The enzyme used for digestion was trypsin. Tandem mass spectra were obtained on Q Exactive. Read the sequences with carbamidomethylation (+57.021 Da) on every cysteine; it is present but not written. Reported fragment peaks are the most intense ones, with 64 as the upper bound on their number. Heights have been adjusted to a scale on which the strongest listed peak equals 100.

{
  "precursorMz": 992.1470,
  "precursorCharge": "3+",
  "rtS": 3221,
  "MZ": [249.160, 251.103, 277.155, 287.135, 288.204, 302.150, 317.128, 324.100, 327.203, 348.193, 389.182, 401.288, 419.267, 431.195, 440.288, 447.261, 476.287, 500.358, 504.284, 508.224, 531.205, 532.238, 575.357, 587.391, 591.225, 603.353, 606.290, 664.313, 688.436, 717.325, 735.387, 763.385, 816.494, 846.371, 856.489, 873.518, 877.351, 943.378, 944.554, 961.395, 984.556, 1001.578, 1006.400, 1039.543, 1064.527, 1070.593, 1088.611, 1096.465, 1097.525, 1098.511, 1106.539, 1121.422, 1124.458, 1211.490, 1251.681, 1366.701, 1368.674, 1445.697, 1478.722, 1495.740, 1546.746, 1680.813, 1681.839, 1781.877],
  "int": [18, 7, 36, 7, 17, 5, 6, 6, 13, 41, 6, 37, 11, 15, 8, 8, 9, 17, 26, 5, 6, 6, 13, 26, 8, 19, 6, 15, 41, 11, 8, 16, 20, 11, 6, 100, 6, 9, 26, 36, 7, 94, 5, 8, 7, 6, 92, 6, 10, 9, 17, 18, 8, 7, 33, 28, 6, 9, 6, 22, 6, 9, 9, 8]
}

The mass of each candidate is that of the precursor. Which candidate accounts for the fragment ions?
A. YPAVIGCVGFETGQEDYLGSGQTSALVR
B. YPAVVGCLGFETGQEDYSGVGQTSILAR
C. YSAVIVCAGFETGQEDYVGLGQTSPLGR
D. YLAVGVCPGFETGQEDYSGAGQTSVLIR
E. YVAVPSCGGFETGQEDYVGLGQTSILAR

Select D (YLAVGVCPGFETGQEDYSGAGQTSVLIR). Counting the matched b and y ions gives 7 for A, 9 for B, 1 for C, 23 for D and 0 for E.

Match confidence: almost certain
Fragment matches: a2 249.160 | internal-YS 251.103 | b2 277.155 | internal-TGQ 287.135 | y2 288.204 | internal-PGF 302.150 | internal-GVC 317.128 | internal-AVGV 327.203 | b3 348.193 | y3 401.288 | a4 419.267 | internal-PGFE 431.195 | b4 447.261 | a5 476.287 | y4 500.358 | b5 504.284 | a6 575.357 | y5 587.391 | b6 603.353 | y6 688.436 | a7 735.387 | b7 763.385 | y7 816.494 | y8-NH3 856.489 | y8 873.518 | y9 944.554 | y10-NH3 984.556 | y10 1001.578 | b10 1064.527 | y11-H2O 1070.593 | y11 1088.611 | y21-H2O 2+ 1097.525 | y21 2+ 1106.539 | y12 1251.681 | y13 1366.701 | y14-NH3 1478.722 | y14 1495.740 | y16 1680.813 | y17 1781.877